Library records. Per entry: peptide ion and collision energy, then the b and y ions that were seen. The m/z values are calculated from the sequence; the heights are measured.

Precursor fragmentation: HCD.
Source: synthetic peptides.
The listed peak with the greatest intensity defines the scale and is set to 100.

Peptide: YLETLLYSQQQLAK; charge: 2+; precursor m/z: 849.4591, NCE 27
147.11 / 7% = y1
218.15 / 12% = y2
277.15 / 34% = b2
331.23 / 8% = y3
406.20 / 15% = b3
459.29 / 9% = y4
507.24 / 18% = b4
587.35 / 9% = y5
620.33 / 20% = b5
715.41 / 22% = y6
733.41 / 10% = b6
802.44 / 60% = y7
896.48 / 4% = b7
965.51 / 100% = y8
983.51 / 1% = b8
1078.59 / 82% = y9
1191.67 / 22% = y10
1239.63 / 2% = b10
1292.72 / 23% = y11
1367.68 / 1% = b11
1421.76 / 18% = y12

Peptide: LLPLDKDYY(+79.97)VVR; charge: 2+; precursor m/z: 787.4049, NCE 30
175.12 / 3% = y1
227.18 / 3% = b2
324.23 / 2% = b3
511.74 / 1% = y7(2+)
569.25 / 3% = y8(2+)
616.29 / 1% = y4
625.79 / 3% = y9(2+)
674.32 / 100% = y10(2+)
730.86 / 5% = y11(2+)
779.35 / 4% = y5
894.38 / 7% = y6
1022.47 / 5% = y7
1137.50 / 6% = y8
1250.58 / 2% = y9
1347.63 / 10% = y10

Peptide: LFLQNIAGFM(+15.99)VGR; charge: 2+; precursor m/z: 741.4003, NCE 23
175.12 / 2% = y1
232.14 / 13% = y2
261.16 / 33% = b2
331.21 / 6% = y3
374.24 / 13% = b3
478.24 / 12% = y4
502.30 / 10% = b4
554.78 / 13% = y10(2+)
611.32 / 37% = y11(2+)
616.35 / 15% = b5
625.31 / 8% = y5
682.33 / 48% = y6
684.86 / 6% = y12(2+)
729.43 / 29% = b6
753.37 / 100% = y7
800.47 / 10% = b7
866.46 / 15% = y8
980.50 / 33% = y9
1004.56 / 4% = b9
1108.56 / 17% = y10
1221.64 / 10% = y11
1250.66 / 4% = b11

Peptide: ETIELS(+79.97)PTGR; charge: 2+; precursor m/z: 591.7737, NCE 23
175.12 / 6% = y1
231.10 / 21% = b2
232.14 / 10% = y2
333.19 / 5% = y3
344.18 / 10% = b3
355.67 / 5% = y6(2+)
420.19 / 22% = y7(2+)
430.24 / 58% = y4
473.22 / 23% = b4
476.73 / 53% = y8(2+)
527.25 / 9% = y9(2+)
586.31 / 6% = b5
597.24 / 100% = y5
710.32 / 83% = y6
839.37 / 51% = y7
952.45 / 40% = y8

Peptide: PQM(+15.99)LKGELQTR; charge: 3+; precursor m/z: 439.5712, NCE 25
175.12 / 8% = y1
226.12 / 37% = b2
259.16 / 8% = y4(2+)
276.17 / 14% = y2
307.67 / 5% = b5(2+)
336.18 / 7% = b6(2+)
352.19 / 2% = y6(2+)
373.15 / 27% = b3
400.70 / 17% = b7(2+)
404.23 / 41% = y3
416.24 / 18% = y7(2+)
457.24 / 9% = b8(2+)
472.78 / 13% = y8(2+)
486.24 / 30% = b4
517.31 / 55% = y4
521.27 / 5% = b9(2+)
546.30 / 100% = y9(2+)
610.33 / 85% = y10(2+)
614.33 / 10% = b5
646.35 / 13% = y5
703.37 / 81% = y6
800.40 / 2% = b7
831.47 / 8% = y7
944.55 / 5% = y8

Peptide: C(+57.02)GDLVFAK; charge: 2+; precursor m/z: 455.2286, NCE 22
147.11 / 38% = y1
218.06 / 34% = b2
218.15 / 49% = y2
289.19 / 2% = y5(2+)
333.09 / 54% = b3
346.70 / 1% = y6(2+)
365.22 / 100% = y3
446.17 / 15% = b4
464.29 / 70% = y4
545.24 / 23% = b5
577.37 / 43% = y5
692.40 / 73% = y6
749.42 / 70% = y7
763.34 / 9% = b7

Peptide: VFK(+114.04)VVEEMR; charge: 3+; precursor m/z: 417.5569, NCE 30
175.12 / 38% = y1
245.14 / 6% = b3(2+)
247.14 / 10% = b2
306.16 / 43% = y2
332.16 / 2% = y5(2+)
435.20 / 39% = y3
489.28 / 32% = b3
502.76 / 5% = y7(2+)
538.78 / 2% = b8(2+)
564.24 / 100% = y4
576.30 / 4% = y8(2+)
588.35 / 18% = b4
663.31 / 68% = y5
762.38 / 41% = y6

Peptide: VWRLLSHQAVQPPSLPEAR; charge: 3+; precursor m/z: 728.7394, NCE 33
175.12 / 7% = y1
246.16 / 10% = y2
385.21 / 7% = y7(2+)
433.74 / 34% = y8(2+)
446.76 / 7% = b7(2+)
472.25 / 10% = y4
510.79 / 59% = b8(2+)
546.31 / 76% = b9(2+)
547.30 / 14% = y10(2+)
585.34 / 2% = y5
595.84 / 25% = b10(2+)
659.87 / 24% = b11(2+)
668.42 / 7% = b5
672.37 / 7% = y6
755.46 / 7% = b6
769.42 / 27% = y7
866.47 / 100% = y8
892.52 / 22% = b7
994.53 / 19% = y9
1091.61 / 5% = b9
1093.60 / 8% = y10
1164.64 / 7% = y11
1190.68 / 8% = b10
1318.74 / 10% = b11

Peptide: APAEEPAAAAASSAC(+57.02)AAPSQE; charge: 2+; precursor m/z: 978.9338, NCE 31
169.10 / 3% = b2
240.13 / 3% = b3
276.12 / 16% = y2
363.15 / 11% = y3
369.18 / 3% = b4
460.20 / 100% = y4
498.22 / 9% = b5
531.24 / 14% = y5
595.27 / 3% = b6
602.28 / 2% = y6
666.31 / 8% = b7
737.35 / 10% = b8
762.31 / 2% = y7
808.38 / 11% = b9
879.42 / 9% = b10
950.46 / 6% = b11
1037.49 / 3% = b12
1124.52 / 2% = b13
1195.56 / 1% = b14
1355.59 / 2% = b15
1426.63 / 4% = b16
1497.66 / 6% = b17

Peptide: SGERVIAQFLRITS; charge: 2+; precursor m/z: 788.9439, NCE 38
106.05 / 3% = y1
145.06 / 12% = b2
207.10 / 19% = y2
274.10 / 21% = b3
320.18 / 3% = y3
421.23 / 12% = b8(2+)
430.20 / 43% = b4
476.28 / 11% = y4
494.76 / 14% = b9(2+)
529.27 / 12% = b5
589.37 / 9% = y5
629.36 / 86% = b11(2+)
642.36 / 31% = b6
652.40 / 34% = y11(2+)
685.90 / 7% = b12(2+)
713.39 / 27% = b7
736.44 / 40% = y6
745.43 / 100% = y13(2+)
841.45 / 65% = b8
864.49 / 25% = y7
935.53 / 66% = y8
988.52 / 47% = b9
1048.61 / 57% = y9
1101.61 / 18% = b10
1147.68 / 38% = y10

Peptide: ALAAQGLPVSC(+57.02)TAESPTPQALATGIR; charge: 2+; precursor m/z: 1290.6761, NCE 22
175.12 / 26% = y1
345.22 / 17% = y3
446.27 / 22% = y4
455.26 / 13% = b5
512.28 / 22% = b6
517.31 / 26% = y5
625.37 / 100% = b7
630.39 / 9% = y6
701.43 / 9% = y7
821.49 / 22% = b9
908.52 / 4% = b10
926.54 / 35% = y9
978.50 / 22% = y19(2+)
1063.55 / 9% = y21(2+)
1124.64 / 39% = y11
1127.58 / 9% = y22(2+)
1163.10 / 9% = y23(2+)
1198.62 / 9% = y24(2+)
1211.67 / 39% = y12
1240.64 / 9% = b13
1340.72 / 9% = y13
1369.68 / 22% = b14
1411.75 / 4% = y14
1456.71 / 17% = b15
1512.80 / 4% = y15
1654.81 / 9% = b17
1759.86 / 13% = y17
1955.99 / 48% = y19

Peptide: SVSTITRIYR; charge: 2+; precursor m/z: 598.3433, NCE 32
175.12 / 100% = y1
187.11 / 74% = b2
274.14 / 14% = b3
338.18 / 16% = y2
354.71 / 5% = y5(2+)
375.19 / 5% = b4
411.25 / 7% = y6(2+)
451.27 / 14% = y3
461.78 / 14% = y7(2+)
488.27 / 5% = b5
505.29 / 42% = y8(2+)
554.83 / 14% = y9(2+)
708.42 / 11% = y5
745.42 / 14% = b7
858.50 / 16% = b8
922.55 / 7% = y7
1009.58 / 26% = y8
1021.57 / 63% = b9

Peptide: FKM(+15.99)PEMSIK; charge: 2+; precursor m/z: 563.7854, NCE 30
147.11 / 20% = y1
260.20 / 4% = y2
276.17 / 76% = b2
347.23 / 6% = y3
423.21 / 10% = b3
426.20 / 6% = y7(2+)
478.27 / 6% = y4
490.25 / 34% = y8(2+)
607.31 / 2% = y5
704.36 / 51% = y6
851.40 / 100% = y7
867.37 / 2% = b7
979.50 / 2% = y8
980.46 / 2% = b8

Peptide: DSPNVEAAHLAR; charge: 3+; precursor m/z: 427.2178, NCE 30
175.12 / 29% = y1
203.07 / 36% = b2
246.16 / 23% = y2
248.65 / 27% = y4(2+)
284.17 / 12% = y5(2+)
319.69 / 23% = y6(2+)
359.24 / 53% = y3
384.21 / 35% = y7(2+)
433.75 / 47% = y8(2+)
490.77 / 57% = y9(2+)
496.30 / 52% = y4
539.29 / 45% = y10(2+)
567.34 / 48% = y5
638.37 / 77% = y6
767.42 / 100% = y7
866.48 / 43% = y8
980.53 / 25% = y9